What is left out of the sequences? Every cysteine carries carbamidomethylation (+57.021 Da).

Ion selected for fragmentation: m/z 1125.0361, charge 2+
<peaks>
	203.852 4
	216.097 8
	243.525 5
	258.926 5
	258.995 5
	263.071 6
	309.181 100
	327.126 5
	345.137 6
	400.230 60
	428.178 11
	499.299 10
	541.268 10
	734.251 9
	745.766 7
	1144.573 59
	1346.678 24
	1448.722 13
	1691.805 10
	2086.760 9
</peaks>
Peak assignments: 216.097 b_2, 327.126 b_3-H2O, 345.137 b_3, 400.230 y_3, 428.178 b_4-H2O, 499.299 y_4, 541.268 b_5-H2O, 1144.573 y_10, 1346.678 y_12
Candidate: TNETIDQTTTPDQTGFVPQR
Conf.: good
Not ruled out: none
PTMs: none; Formula: C94H149N27O37; Calculated monoisotopic mass: 2248.0608 Da; Precursor mass error: -1.4 ppm; Intensity explained: 53%; Residues whose order the peaks leave open: T1-N2, T4-T8, P11-F16, P18-R20

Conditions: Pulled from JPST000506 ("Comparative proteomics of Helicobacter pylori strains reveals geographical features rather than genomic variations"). Recorded for this sample: organism: Helicobacter pylori. The sample was digested using trypsin.